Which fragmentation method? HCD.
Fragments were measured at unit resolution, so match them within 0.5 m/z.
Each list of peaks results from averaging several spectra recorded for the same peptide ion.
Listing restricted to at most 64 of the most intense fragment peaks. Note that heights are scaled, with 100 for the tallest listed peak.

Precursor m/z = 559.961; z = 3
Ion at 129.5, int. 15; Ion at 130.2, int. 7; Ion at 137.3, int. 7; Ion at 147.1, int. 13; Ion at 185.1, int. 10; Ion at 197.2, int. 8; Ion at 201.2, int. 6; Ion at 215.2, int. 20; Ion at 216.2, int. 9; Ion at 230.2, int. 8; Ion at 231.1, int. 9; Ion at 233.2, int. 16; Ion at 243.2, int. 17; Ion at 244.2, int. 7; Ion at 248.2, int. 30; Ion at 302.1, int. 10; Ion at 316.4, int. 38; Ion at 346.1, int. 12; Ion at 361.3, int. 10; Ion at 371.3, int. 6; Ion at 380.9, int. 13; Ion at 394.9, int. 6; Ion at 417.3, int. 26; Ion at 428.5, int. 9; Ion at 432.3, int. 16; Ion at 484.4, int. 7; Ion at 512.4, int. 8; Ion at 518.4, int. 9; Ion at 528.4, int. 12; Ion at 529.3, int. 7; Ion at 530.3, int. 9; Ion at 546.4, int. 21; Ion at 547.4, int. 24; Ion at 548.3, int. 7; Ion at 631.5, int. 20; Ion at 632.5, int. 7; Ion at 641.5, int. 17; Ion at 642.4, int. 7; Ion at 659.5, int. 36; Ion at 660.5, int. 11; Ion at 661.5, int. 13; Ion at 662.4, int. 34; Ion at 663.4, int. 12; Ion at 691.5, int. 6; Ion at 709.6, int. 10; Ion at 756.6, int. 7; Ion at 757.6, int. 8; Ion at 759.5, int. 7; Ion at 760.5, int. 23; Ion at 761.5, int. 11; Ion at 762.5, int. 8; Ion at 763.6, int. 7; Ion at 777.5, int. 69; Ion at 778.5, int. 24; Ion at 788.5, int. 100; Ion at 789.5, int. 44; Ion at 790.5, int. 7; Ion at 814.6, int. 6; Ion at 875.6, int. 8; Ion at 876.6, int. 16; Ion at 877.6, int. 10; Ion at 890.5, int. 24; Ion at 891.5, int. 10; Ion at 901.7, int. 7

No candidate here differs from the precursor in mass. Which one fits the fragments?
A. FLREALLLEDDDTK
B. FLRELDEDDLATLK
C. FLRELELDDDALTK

Candidate C.

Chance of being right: 0.99
Interpreted peaks:
* 147.1 = y1
* 248.2 = y2
* 361.3 = y3
* 432.3 = y4
* 547.4 = y5
* 662.4 = y6
* 777.5 = y7
* 890.5 = y8
* 709.6 = y12^2
* 417.3 = b3
* 546.4 = b4
* 788.5 = b6
* 394.9 = b6^2
* 901.7 = b7
* 230.2 = y2-H2O
* 243.2 = b2-H2O
* 528.4 = b4-H2O
* 641.5 = b5-H2O
* 233.2 = a2
* 518.4 = a4
* 760.5 = a6
* 631.5 = y11^2 or a5
* 659.5 = b5 or b11^2
* 548.3 = y5 13C
* 663.4 = y6 13C
* 778.5 = y7 13C
* 789.5 = b6 13C
* 891.5 = y8 13C